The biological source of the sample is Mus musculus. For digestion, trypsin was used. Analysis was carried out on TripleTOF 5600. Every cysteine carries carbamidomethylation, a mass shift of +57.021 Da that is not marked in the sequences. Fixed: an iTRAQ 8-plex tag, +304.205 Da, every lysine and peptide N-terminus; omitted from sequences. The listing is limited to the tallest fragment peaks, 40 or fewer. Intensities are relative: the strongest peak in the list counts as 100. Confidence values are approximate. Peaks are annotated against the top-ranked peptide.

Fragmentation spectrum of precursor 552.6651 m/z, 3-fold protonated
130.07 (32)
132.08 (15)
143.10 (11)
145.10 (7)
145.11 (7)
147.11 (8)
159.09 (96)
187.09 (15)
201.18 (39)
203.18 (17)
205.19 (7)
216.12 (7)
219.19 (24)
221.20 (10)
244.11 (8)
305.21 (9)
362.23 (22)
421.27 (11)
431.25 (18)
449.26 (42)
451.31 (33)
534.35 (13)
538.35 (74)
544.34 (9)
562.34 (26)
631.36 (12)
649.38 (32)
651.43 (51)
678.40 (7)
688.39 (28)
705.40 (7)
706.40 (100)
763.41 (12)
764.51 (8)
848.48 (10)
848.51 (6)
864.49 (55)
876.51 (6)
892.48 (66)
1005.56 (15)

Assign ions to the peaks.
451.31 y1 +K | 538.35 y2 +S | 651.43 y3 +L | 764.51 y4 +I | 362.23 b1 +G | 449.26 b2 +S | 562.34 b3 +L | 649.38 b4 +S | 706.40 b5 +G | 892.48 b6 +W | 1005.56 b7 +I | 431.25 b2-H2O | 544.34 b3-H2O | 631.36 b4-H2O | 688.39 b5-H2O | 421.27 a2 | 534.35 a3 | 678.40 a5 | 864.49 a6 | 159.09 W immonium | 305.21 cleaved tag

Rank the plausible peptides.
{"GSLSGWILSK": "99%"}

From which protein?
Calnexin (Canx, P35564), residues 79 to 88.

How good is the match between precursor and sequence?
Referenced to the computed m/z of 552.6695, the error is -8.0 ppm.

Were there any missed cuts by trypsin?
The peptide contains none.